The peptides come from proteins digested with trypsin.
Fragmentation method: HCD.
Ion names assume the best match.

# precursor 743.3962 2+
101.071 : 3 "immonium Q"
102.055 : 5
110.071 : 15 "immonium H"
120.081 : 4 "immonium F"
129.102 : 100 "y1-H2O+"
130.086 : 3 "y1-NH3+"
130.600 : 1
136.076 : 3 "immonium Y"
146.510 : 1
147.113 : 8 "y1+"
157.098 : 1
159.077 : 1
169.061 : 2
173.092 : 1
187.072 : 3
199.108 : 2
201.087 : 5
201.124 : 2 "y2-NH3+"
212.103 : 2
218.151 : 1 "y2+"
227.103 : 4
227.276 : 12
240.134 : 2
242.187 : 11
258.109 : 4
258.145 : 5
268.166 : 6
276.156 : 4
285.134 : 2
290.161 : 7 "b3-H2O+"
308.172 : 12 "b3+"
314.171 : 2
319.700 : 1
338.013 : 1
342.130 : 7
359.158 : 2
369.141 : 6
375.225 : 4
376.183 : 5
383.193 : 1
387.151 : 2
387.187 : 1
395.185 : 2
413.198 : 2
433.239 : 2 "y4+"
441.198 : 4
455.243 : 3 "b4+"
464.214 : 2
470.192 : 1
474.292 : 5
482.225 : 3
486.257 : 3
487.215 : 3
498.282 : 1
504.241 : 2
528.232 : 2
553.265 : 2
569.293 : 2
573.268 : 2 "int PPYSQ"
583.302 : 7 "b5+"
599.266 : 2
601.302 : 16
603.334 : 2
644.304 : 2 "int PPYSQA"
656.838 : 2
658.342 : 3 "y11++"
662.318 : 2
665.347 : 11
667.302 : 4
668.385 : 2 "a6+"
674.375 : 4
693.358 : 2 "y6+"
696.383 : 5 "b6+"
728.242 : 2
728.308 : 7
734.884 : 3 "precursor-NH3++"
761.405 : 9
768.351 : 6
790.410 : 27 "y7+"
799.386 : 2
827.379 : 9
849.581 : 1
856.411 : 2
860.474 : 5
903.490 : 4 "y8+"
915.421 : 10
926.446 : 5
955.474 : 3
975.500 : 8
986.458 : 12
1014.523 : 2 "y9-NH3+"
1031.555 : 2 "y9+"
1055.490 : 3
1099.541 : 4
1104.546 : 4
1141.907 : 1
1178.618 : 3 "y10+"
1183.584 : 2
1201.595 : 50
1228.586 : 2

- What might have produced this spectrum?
  GLHFQLPPYSQAK (confident, 99%)
Likely also present: EGAELAFTYQNDK (2+, m/z 743.35): b2+ 187.07, b3+ 258.11, y3+ 376.18, b4+ 387.15, y4+ 504.24, y5+ 667.30, y6+ 768.35, y7+ 915.42, y8+ 986.46, y9+ 1099.54, y10+ 1228.59